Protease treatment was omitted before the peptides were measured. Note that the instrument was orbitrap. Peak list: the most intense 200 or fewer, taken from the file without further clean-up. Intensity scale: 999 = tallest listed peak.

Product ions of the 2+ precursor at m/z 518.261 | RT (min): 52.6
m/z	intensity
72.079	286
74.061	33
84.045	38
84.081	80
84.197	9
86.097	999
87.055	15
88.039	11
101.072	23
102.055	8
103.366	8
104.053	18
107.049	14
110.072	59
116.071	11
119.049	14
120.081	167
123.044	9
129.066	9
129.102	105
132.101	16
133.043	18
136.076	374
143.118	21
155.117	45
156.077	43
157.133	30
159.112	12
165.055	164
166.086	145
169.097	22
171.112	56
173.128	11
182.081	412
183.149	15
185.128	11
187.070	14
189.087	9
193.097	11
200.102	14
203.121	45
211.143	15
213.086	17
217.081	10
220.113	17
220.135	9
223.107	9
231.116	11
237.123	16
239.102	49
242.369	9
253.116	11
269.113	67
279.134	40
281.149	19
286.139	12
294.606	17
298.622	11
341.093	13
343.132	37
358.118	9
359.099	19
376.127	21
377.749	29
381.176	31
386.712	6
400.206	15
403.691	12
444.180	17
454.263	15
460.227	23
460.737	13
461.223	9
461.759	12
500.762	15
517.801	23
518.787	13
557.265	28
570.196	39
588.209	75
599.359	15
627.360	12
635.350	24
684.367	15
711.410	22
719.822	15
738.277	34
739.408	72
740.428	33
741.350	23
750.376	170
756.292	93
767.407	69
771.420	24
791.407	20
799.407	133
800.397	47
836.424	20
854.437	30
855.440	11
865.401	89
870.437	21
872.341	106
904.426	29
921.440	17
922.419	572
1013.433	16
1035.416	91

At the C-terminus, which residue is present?
Residue: tyrosine (Y).

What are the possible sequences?
IGDDRPISY (99%)

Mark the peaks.
* 86.097 = imm(L/I)
* 922.419 = y8
* 182.081 = y1
* 136.076 = imm(Y)
* 750.376 = y6
* 865.401 = y7
* 739.408 = a7
* 767.407 = b7
* 269.113 = y2
* 171.112 = b2
* 279.134 = b5(2+)
* 854.437 = b8
* 904.426 = y8-18
* 557.265 = b5
* 635.350 = y5
* 143.118 = a2
* 836.424 = b8-18
* 444.180 = GDDR internal
* 183.149 = PI-28 internal
* 211.143 = PI internal
* 286.139 = b3
* 855.440 = b8 isotope
* 88.039 = imm(D)

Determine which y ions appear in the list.
y1, y2, y5, y6, y7 and y8.

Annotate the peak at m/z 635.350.
What appears at m/z 635.350 is y5, namely the last 5 residues (RPISY), charge 1+.